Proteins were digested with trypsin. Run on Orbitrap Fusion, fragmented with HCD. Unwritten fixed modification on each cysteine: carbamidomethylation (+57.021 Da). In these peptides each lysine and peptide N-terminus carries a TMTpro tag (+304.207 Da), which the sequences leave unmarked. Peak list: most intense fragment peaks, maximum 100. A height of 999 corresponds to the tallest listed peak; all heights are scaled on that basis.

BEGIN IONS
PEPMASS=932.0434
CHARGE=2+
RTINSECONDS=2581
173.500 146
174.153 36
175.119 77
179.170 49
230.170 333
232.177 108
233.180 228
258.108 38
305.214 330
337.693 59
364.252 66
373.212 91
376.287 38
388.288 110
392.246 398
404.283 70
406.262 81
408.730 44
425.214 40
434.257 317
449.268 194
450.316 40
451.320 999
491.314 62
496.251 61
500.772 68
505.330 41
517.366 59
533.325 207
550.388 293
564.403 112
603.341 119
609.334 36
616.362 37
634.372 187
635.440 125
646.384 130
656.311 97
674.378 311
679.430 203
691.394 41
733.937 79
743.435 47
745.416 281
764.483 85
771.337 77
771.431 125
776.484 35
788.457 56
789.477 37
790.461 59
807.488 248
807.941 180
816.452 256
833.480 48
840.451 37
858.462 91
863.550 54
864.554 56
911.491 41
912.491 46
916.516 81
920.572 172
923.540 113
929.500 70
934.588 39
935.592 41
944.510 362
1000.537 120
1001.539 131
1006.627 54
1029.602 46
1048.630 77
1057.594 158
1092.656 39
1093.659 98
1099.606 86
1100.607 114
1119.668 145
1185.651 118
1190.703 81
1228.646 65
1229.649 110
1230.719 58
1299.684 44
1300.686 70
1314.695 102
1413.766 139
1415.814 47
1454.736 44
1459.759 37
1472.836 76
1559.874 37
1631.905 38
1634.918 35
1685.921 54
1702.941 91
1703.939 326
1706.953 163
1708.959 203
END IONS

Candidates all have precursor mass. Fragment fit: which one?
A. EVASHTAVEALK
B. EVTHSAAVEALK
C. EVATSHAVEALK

It is B, EVTHSAAVEALK. b and y ions matched in the spectrum: 15 for A, 18 for B and 14 for C.

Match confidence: high
Identified fragments: 305.214: whole tag, 406.262: a1, 425.214: int(VTHS), 434.257: b1, 451.320: y1, 500.772: b7++, 505.330: a2, 533.325: b2, 564.403: y2, 616.362: b3-H2O, 634.372: b3, 635.440: y3, 743.435: a4, 764.483: y4, 771.431: b4, 840.451: b5-H2O, 858.462: b5, 863.550: y5, 864.554: y5 isotope, 911.491: b6-H2O, 912.491: b6-H2O isotope, 929.500: b6, 934.588: y6, 935.592: y6 isotope, 1000.537: b7, 1001.539: b7 isotope, 1092.656: y8, 1099.606: b8, 1100.607: b8 isotope, 1228.646: b9, 1299.684: b10, 1300.686: b10 isotope